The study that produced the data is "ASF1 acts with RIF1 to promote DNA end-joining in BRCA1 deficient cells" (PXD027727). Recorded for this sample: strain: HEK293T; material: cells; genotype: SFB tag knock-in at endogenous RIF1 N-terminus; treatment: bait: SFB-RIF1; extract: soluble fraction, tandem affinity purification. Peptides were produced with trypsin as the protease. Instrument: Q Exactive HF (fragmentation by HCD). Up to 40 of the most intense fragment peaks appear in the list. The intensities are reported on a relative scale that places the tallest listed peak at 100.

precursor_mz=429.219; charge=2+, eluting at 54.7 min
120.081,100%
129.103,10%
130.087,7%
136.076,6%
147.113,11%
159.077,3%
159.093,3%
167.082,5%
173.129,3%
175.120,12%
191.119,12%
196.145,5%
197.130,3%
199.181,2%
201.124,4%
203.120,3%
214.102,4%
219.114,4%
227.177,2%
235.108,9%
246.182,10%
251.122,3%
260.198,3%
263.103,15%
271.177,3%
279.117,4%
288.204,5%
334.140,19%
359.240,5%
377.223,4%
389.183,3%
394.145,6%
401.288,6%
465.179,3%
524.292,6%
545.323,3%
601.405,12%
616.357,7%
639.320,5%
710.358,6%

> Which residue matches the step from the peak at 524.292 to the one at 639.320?
With a residue mass of 115.027, aspartate (D) matches the gap of 115.028.

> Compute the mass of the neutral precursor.
Subtract 1.00728 from the m/z and multiply the result by 2: 856.423 Da.

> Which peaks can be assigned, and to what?
147.113  y_1 +K
246.182  y_2 +V
377.223  y_3 +M
524.292  y_4 +F
639.320  y_5 +D
710.358  y_6 +A
219.114  b_2 +FA
334.140  b_3 +D
129.103  y_1-H2O
130.087  y_1-NH3
191.119  a_2
235.108  internal-DF-CO
251.122  internal-FM-CO
263.103  internal-DF
279.117  internal-FM
394.145  internal-DFM
465.179  internal-ADFM
120.081  immonium F

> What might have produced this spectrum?
FADFMVK [0.90]

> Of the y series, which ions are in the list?
y1, y2, y3, y4, y5 and y6.

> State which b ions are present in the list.
b2 and b3.